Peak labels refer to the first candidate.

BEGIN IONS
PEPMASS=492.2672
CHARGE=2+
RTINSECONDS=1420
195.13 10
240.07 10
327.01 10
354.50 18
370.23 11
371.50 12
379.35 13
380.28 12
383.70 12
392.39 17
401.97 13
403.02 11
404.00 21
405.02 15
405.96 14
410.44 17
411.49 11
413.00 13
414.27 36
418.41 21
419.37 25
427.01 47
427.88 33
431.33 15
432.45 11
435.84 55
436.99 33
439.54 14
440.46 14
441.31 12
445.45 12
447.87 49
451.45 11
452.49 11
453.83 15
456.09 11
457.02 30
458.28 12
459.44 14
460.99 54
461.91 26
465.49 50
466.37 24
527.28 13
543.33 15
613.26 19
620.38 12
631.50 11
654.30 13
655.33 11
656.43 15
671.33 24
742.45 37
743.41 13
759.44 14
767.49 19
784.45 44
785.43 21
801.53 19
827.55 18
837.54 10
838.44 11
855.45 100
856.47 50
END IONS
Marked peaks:
543.33 → y5
742.45 → y7 +QA
855.45 → y8 +L
370.23 → b3 +QLQ
613.26 → b6 +ATA
743.41 → y7 13C
856.47 → y8 13C
Rank 1: QLQATASHK
Posterior probability: 95%
Alternative assignments: nothing close
Monoisotopic mass: 982.5196 Da
Precursor error: +0.3 ppm
Intensity explained: 18%
Taxon: Homo sapiens

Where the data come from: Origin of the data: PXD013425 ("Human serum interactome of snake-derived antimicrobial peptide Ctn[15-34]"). The sample comes from Homo sapiens. Recorded for this sample: material: serum; extract: affinity purification. enzyme=trypsin. Mass spectrometer: LTQ Orbitrap Velos. Fragmentation method: CID. Fragments were measured at unit resolution, so match them within 0.5 m/z.